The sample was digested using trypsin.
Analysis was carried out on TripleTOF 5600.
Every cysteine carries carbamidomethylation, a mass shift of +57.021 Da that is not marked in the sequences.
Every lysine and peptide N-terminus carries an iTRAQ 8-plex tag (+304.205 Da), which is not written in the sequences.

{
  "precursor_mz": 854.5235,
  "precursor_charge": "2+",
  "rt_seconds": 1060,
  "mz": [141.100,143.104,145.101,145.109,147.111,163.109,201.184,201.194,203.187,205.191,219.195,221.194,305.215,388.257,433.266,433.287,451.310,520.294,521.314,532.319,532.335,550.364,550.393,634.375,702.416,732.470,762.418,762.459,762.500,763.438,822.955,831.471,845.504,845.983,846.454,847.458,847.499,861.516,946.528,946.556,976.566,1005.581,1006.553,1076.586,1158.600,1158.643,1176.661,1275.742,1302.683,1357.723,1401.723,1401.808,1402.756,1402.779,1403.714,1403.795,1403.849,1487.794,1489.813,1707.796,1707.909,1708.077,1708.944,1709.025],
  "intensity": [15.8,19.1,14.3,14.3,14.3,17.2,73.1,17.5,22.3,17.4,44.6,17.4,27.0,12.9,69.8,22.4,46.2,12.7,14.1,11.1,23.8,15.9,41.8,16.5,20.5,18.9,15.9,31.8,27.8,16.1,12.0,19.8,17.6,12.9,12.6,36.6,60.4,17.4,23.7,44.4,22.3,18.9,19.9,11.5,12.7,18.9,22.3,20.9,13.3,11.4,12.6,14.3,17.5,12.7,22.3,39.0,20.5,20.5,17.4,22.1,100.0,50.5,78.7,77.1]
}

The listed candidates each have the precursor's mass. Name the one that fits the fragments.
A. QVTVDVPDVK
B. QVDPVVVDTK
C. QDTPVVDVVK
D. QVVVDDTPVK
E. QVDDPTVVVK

Choice A (QVTVDVPDVK).

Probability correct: 99%
Annotation:
305.215  cleaved tag
433.266  b1
451.310  y1
532.335  b2
550.393  y2
732.470  b4
762.459  y4
845.504  precursor-H2O^2
845.983  precursor-NH3^2
847.499  b5
946.556  b6
976.566  y6
1158.643  b8
1176.661  y8
1275.742  y9